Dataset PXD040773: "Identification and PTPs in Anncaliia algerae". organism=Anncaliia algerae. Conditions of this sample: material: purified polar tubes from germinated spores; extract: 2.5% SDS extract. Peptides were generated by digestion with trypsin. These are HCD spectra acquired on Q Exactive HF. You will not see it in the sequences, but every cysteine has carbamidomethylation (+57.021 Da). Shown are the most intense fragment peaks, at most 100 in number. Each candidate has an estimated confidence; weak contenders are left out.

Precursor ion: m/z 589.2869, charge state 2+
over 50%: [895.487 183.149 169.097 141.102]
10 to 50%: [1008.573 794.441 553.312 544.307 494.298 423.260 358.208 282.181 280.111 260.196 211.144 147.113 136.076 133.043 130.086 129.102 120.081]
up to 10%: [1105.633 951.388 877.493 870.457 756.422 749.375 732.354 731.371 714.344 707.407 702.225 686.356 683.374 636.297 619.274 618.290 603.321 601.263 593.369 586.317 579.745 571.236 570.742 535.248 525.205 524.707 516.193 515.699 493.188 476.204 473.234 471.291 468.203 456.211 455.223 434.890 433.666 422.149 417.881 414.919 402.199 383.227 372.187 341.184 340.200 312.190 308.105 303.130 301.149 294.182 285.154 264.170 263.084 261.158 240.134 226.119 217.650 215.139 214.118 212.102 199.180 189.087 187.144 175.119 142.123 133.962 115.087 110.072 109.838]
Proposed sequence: CFNAVDLPNK (confidence 0.99)
PTMs: only the fixed ones; Precursor error: -0.4 ppm; From protein: fructose-bisphosphate aldolase (H312_01178, A0A059F2B3); Neutral mass: 1176.559 Da; Stretches of unproven order: C1-F2
Fragment matches: 147.113 is y1, 129.102 is y1-H2O, 280.111 is a2, 358.208 is y3, 130.086 is y1-NH3, 120.081 is immonium F, 133.043 is a1, 586.317 is y5, 471.291 is y4, 308.105 is b2, 285.154 is y5-NH3²⁺, 422.149 is b3, 341.184 is y3-NH3, 340.200 is y3-H2O, 756.422 is y7, 261.158 is y2, 870.457 is y8, 493.188 is b4